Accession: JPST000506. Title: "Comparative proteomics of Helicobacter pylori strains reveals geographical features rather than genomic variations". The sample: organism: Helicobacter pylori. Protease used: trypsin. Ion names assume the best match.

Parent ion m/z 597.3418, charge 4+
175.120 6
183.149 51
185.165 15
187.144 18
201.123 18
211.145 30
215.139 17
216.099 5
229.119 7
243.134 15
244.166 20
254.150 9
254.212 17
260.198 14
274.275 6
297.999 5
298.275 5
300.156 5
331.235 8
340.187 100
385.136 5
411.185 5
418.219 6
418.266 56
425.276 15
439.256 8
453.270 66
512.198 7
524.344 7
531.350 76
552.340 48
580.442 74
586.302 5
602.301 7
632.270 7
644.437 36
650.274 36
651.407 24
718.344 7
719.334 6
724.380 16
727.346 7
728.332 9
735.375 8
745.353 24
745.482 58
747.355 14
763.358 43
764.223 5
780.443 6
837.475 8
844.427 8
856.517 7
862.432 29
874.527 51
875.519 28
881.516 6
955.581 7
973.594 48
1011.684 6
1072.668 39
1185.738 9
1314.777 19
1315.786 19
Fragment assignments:
260.198 → y2
331.235 → y3
418.266 → y4
531.350 → y5
644.437 → y6
745.482 → y7
874.527 → y8
973.594 → y9
1072.668 → y10
1185.738 → y11
1314.777 → y12
650.274 → b6
763.358 → b7
862.432 → b8
201.123 → y4-NH3^2
856.517 → y8-H2O
955.581 → y9-H2O
632.270 → b6-H2O
745.353 → b7-H2O
844.427 → b8-H2O
183.149 → PL-CO internal
187.144 → TI-CO internal
211.145 → PL internal
215.139 → TI internal
216.099 → SQ internal
229.119 → VE internal
243.134 → EL internal
300.156 → GEL internal
340.187 → PLE internal
439.256 → ELVP internal
453.270 → PLEI internal
552.340 → PLEIV internal
651.407 → PLEIVV internal
1315.786 → y12 iso1
Putative IDs:
1. FTSQGELVPLEIVVETILSAIK (0.99)
Formula: C110H184N24O34
Theoretical neutral mass: 2385.3407 Da
Precursor error: -1.1 ppm
Matched intensity: 75%
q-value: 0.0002
Species: Helicobacter pylori
Measured neutral mass: 2385.338 Da